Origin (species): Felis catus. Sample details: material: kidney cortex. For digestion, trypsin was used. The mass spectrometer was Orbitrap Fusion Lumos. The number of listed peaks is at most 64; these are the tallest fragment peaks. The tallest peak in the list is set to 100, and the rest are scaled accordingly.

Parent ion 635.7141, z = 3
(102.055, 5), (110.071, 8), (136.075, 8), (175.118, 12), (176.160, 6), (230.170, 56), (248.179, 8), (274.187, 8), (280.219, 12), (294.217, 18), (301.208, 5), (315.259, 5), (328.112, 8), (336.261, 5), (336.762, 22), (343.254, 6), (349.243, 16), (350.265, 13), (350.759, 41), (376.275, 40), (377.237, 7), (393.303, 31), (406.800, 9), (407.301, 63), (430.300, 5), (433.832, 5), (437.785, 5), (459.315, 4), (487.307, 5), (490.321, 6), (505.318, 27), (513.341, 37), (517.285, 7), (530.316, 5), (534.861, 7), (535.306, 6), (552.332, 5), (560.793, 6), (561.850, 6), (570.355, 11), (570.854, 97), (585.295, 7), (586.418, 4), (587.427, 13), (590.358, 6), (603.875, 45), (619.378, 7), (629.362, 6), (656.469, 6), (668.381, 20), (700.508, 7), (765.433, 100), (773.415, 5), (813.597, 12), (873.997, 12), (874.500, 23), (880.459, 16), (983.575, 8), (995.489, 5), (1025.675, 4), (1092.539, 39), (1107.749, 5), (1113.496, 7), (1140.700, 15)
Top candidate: [TMT6plex]-K[TMT6plex]LLPDDPYEK[TMT6plex]
Probability: 0.99
Formula: C80[13C]12H148N15[15N]3O24
Mass error: -1.2 ppm
Matched intensity: 63%
Cleavages seen: 9 of 9
Protein match: Glutathione-dependent dehydroascorbate reductase (GSTO1, A0ABI7VZF3)
Taxon: Felis catus
Order taken from the database: none
Identified fragments: 102.055 (immonium E); 136.075 (immonium Y); 230.170 (cleaved tag); 294.217 (b(1)^2); 328.112 (int PDD); 350.759 (b(2)^2); 376.275 (y(1)); 407.301 (b(3)^2); 487.307 (y(2)-18); 505.318 (y(2)); 513.341 (b(5)^2); 561.850 (b(6)-18^2); 570.854 (b(6)^2); 587.427 (b(1)); 619.378 (b(7)^2); 668.381 (y(3)); 700.508 (b(2)); 765.433 (y(4)); 813.597 (b(3)); 880.459 (y(5)); 995.489 (y(6)); 1025.675 (b(5)); 1092.539 (y(7)); 1140.700 (b(6))